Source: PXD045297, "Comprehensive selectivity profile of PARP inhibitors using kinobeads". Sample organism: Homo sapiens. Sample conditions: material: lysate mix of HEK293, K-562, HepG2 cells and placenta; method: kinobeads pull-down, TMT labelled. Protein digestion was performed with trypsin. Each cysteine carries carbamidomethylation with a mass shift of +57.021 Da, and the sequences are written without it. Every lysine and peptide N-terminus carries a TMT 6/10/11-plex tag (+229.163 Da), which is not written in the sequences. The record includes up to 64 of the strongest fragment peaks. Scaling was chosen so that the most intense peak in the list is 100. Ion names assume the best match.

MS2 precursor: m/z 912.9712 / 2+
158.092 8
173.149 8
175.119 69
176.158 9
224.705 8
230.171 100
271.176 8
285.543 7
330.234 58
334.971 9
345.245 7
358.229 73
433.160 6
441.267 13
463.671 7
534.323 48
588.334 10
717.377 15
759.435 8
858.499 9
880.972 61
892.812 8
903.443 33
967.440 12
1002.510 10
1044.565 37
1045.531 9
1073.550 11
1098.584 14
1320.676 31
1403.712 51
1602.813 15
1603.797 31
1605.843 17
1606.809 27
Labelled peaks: 175.119 -> y(1) +R, 759.435 -> y(7), 858.499 -> y(8) +V, 1044.565 -> y(10) +GE, 1320.676 -> y(12) +FE, 358.229 -> b(1) +Q, 967.440 -> b(6), 158.092 -> y(1)-NH3, 271.176 -> y(2)-NH3, 1403.712 -> y(13)-CH4SO, 441.267 -> b(2)-CH4SO, 588.334 -> b(3)-CH4SO, 717.377 -> b(4)-CH4SO, 903.443 -> b(6)-CH4SO, 1002.510 -> b(7)-CH4SO, 1073.550 -> b(8)-CH4SO, 330.234 -> a(1), 880.972 -> parent-CH4SO++, 230.171 -> cleaved tag
Call: QM[Oxidation]FEGEVASLEALR
Conf.: highly likely, 90%
PTMs: oxidation on M2 | Molecular formula: C76[13C]4H130N19[15N]O26S | Calculated monoisotopic mass: 1823.9290 Da | Precursor error: -0.7 ppm | Share of listed intensity explained: 73% | Backbone bonds with an ion: 6 of 13 | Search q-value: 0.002 | Species: Homo sapiens | Observed mass: 1823.928 Da